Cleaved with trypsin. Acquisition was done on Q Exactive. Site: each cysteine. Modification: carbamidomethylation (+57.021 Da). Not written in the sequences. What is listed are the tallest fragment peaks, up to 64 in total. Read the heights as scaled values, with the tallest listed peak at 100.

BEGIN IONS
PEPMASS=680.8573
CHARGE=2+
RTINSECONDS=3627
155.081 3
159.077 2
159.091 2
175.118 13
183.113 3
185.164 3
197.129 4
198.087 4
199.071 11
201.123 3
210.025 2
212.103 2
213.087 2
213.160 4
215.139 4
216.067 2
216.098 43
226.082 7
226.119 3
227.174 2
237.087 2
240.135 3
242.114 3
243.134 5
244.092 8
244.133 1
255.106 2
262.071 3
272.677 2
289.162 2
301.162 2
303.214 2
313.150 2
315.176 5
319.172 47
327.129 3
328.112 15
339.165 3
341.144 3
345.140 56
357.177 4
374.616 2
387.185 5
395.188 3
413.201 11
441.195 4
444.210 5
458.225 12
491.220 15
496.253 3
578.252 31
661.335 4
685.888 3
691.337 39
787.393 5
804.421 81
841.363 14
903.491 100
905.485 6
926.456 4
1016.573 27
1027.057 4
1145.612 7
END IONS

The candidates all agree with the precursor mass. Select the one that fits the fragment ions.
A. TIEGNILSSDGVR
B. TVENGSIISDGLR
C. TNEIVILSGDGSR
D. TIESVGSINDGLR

The answer is C, TNEIVILSGDGSR. b and y ions with a match: 2 for A, 3 for B, 12 for C and 2 for D.

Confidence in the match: 99%
Assigned peaks: [(175.118, "y1 +R"), (319.172, "y3 +GS"), (491.220, "y5 +GD"), (578.252, "y6 +S"), (691.337, "y7 +L"), (804.421, "y8 +I"), (903.491, "y9 +V"), (1016.573, "y10 +I"), (1145.612, "y11 +E"), (216.098, "b2 +TN"), (345.140, "b3 +E"), (458.225, "b4 +I"), (301.162, "y3-H2O"), (787.393, "y8-NH3"), (198.087, "b2-H2O"), (199.071, "b2-NH3"), (327.129, "b3-H2O"), (328.112, "b3-NH3"), (441.195, "b4-NH3"), (183.113, "int(LS-H2O)"), (185.164, "int(IV-CO)"), (201.123, "int(LS)"), (213.160, "int(IV)"), (215.139, "int(EI-CO)"), (226.082, "int(NE-H2O)"), (227.174, "int(IL)"), (243.134, "int(EI)"), (244.092, "int(NE)"), (339.165, "int(NEI-H2O)"), (357.177, "int(NEI)")]